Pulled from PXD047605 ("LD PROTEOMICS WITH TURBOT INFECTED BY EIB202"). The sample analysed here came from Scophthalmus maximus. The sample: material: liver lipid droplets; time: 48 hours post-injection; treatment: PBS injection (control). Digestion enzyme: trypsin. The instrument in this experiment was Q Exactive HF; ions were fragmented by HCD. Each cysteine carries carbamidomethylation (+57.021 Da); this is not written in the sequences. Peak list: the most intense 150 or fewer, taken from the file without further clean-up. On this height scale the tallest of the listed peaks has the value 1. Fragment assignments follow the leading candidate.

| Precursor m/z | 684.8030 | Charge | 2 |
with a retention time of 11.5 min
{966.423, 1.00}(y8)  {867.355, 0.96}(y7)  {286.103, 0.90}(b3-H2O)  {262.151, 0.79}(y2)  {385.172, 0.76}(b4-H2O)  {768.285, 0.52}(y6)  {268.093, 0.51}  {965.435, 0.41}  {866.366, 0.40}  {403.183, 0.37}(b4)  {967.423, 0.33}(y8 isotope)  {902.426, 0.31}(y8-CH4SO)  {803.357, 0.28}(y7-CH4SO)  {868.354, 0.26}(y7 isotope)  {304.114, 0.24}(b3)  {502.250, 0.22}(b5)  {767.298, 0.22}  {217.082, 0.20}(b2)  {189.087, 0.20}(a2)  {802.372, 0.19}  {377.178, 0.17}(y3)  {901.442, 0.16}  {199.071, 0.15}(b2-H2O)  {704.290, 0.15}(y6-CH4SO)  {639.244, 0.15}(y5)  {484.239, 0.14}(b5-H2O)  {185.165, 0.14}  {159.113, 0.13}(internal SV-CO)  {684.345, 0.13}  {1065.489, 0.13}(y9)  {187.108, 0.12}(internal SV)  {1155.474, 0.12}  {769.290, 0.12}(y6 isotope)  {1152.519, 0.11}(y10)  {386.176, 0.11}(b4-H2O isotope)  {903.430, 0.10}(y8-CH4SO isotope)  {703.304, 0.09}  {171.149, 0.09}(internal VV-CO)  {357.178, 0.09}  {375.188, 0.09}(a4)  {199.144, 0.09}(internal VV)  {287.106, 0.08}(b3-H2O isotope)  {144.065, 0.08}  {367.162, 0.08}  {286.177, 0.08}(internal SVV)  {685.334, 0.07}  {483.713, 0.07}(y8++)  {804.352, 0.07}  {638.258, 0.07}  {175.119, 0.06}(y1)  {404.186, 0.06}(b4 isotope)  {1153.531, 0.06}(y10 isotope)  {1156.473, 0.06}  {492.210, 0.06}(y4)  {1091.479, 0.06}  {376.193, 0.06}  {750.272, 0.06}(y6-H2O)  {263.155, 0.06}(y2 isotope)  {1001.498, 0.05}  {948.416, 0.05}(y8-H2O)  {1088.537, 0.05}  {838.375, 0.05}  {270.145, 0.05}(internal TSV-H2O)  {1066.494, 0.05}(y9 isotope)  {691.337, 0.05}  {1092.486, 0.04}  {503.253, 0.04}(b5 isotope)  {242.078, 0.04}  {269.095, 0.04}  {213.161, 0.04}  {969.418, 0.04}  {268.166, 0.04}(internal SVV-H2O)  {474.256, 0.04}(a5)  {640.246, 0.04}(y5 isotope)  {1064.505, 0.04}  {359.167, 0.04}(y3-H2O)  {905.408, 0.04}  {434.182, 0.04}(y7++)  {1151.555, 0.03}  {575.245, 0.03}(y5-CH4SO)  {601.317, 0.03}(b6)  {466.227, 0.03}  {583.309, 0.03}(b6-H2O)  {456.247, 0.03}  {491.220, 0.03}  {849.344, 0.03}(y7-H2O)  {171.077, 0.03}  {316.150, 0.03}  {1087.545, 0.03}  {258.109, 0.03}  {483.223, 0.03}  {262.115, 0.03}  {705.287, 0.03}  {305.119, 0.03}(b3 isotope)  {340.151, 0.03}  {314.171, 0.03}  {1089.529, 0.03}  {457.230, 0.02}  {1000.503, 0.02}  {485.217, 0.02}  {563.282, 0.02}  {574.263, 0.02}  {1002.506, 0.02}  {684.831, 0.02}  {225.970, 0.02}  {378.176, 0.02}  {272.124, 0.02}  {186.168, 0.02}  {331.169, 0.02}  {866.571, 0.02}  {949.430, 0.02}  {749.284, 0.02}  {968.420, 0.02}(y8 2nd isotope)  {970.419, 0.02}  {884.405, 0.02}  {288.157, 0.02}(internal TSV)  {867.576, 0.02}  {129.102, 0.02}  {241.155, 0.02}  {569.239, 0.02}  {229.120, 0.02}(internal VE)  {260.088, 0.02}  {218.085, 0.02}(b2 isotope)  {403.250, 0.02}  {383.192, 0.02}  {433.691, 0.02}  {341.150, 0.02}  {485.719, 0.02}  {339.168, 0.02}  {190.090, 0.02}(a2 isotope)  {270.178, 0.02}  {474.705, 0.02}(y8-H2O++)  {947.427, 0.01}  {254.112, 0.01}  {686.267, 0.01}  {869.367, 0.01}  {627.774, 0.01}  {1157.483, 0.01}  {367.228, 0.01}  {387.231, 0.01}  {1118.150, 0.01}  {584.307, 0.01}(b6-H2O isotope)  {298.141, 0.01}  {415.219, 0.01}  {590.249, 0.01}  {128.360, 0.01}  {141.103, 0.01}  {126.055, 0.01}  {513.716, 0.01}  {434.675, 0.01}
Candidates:
  DTSVVVEM(ox)DN(deam)SR, 0.99
Modified residues: oxidation on M8 and deamidation on N10
Formula: C53H89N15O25S
Mass error: +2.9 ppm
Share of listed intensity explained: 69%
Bonds covered: 10 of 11
Precursor neutral mass: 1367.591 Da